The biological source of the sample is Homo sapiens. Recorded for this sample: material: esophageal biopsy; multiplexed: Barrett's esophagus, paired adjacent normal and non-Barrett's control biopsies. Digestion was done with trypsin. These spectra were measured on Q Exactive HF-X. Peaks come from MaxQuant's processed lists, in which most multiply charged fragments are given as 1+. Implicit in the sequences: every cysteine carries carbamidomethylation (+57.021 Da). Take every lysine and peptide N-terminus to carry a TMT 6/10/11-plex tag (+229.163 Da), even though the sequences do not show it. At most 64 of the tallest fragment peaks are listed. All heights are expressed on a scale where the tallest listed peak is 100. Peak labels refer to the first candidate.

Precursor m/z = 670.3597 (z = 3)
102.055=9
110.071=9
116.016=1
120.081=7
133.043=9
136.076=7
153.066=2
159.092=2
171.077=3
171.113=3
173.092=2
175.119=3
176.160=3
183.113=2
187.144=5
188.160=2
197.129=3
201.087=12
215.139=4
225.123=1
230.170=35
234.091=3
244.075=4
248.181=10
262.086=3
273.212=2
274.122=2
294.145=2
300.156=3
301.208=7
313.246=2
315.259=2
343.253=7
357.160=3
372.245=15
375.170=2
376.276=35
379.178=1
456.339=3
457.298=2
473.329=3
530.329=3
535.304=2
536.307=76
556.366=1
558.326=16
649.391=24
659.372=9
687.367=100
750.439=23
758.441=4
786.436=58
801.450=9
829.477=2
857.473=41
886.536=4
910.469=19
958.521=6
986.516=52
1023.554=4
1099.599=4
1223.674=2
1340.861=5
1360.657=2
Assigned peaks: 376.276 (y1), 536.307 (y2), 649.391 (y3), 750.439 (y4), 910.469 (y5), 1023.554 (y6), 301.208 (b1), 372.245 (b2), 558.326 (b3), 687.367 (b4), 786.436 (b5), 857.473 (b6), 986.516 (b7), 1099.599 (b8), 273.212 (a1), 530.329 (a3), 659.372 (a4), 758.441 (a5), 829.477 (a6), 958.521 (a7), 171.113 (int(VA)), 173.092 (int(AE-CO)), 187.144 (int(TL-CO)), 197.129 (int(TL-H2O)), 201.087 (int(AE)), 215.139 (int(TL)), 234.091 (int(CT-CO)), 244.075 (int(CT-H2O)), 262.086 (int(CT)), 274.122 (int(IC)), 300.156 (int(EVA)), 357.160 (int(ICT-H2O)), 375.170 (int(ICT)), 102.055 (imm E), 133.043 (imm C(cam)), 159.092 (imm W), 230.170 (tag ion)
Possible identities:
1) AAWEVAEICTLCK | 99%
Modifications: only the fixed ones
Calculated monoisotopic mass: 2008.0528 Da
Precursor error: +2.2 ppm
Matched intensity: 86%
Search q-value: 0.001